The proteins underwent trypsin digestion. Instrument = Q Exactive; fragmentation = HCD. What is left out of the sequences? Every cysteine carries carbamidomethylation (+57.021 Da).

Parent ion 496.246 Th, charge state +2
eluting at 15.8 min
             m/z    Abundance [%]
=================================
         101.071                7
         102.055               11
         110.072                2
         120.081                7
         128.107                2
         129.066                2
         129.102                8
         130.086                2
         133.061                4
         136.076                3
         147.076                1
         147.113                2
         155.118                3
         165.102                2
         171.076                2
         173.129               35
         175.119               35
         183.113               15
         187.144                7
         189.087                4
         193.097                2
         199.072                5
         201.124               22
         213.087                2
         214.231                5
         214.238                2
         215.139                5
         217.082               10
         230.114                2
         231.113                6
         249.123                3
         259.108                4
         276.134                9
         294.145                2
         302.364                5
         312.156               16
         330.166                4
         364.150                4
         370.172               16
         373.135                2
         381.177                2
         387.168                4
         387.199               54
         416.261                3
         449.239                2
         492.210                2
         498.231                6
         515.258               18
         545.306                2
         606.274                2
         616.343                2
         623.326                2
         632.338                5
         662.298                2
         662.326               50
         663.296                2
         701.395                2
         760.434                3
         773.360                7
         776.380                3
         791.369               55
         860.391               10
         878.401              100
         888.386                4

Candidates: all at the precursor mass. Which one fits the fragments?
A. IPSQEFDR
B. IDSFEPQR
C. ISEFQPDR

C, peptide ISEFQPDR.

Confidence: 99%
Annotated peaks: 101.071 (immonium Q) | 102.055 (immonium E) | 120.081 (immonium F) | 173.129 (a2) | 175.119 (y1) | 183.113 (b2-H2O) | 189.087 (int SE-CO) | 199.072 (int SE-H2O) | 201.124 (b2) | 213.087 (int PD) | 217.082 (int SE) | 276.134 (int FQ) | 312.156 (b3-H2O) | 330.166 (b3) | 364.150 (int SEF) | 370.172 (y3-NH3) | 387.199 (y3) | 492.210 (int SEFQ) | 498.231 (y4-NH3) | 515.258 (y4) | 662.326 (y5) | 773.360 (y6-H2O) | 791.369 (y6) | 860.391 (y7-H2O) | 878.401 (y7)